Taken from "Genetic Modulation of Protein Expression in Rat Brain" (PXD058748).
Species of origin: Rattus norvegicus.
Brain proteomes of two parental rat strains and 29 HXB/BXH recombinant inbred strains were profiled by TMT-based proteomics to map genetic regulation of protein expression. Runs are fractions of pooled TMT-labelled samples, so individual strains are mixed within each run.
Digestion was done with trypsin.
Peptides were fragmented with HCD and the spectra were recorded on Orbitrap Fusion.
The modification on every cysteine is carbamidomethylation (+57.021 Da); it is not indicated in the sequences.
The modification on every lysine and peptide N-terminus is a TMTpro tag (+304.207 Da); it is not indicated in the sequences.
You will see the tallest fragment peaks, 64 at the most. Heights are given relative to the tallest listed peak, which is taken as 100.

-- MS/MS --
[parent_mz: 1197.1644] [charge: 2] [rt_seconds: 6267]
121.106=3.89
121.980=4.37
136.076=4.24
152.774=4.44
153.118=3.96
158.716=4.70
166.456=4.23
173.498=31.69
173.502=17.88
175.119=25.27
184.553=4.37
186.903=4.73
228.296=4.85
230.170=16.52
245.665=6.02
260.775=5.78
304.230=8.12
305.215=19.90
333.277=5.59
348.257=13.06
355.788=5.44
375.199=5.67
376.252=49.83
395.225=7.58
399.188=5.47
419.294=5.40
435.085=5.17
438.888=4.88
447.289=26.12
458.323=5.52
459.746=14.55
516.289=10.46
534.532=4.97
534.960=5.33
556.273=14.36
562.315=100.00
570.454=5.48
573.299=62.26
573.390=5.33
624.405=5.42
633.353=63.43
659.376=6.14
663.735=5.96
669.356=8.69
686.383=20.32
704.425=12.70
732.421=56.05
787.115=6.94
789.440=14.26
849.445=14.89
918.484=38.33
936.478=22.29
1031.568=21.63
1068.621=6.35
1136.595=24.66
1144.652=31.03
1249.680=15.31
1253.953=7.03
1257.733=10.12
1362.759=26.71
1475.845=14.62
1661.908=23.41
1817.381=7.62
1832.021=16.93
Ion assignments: 175.119 [y1], 375.199 [y3], 573.299 [y5], 686.383 [y6], 849.445 [y7], 936.478 [y8], 1136.595 [y10], 1249.680 [y11], 1362.759 [y12], 1475.845 [y13], 1661.908 [y15], 1832.021 [y17], 376.252 [b1], 447.289 [b2], 562.315 [b3], 633.353 [b4], 732.421 [b5], 789.440 [b6], 918.484 [b7], 1031.568 [b8], 1144.652 [b9], 1257.733 [b10], 556.273 [y5-NH3], 669.356 [y6-NH3], 348.257 [a1], 419.294 [a2], 704.425 [a5], 399.188 [int PTAE], 136.076 [Imm-Y], 305.215 [cleaved tag]
Possible sequences:
  AADAVGEILLSLSYLPTAER, probability 99%
Modified residues: only the fixed ones; Monoisotopic mass: 2392.3174 Da; Precursor mass error: -1.3 ppm; Matched intensity: 75%; Backbone bonds with an ion: 16 of 19; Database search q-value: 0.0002; Source protein: Synaptotagmin-12 (Syt12, P97610); Observed mass: 2392.314 Da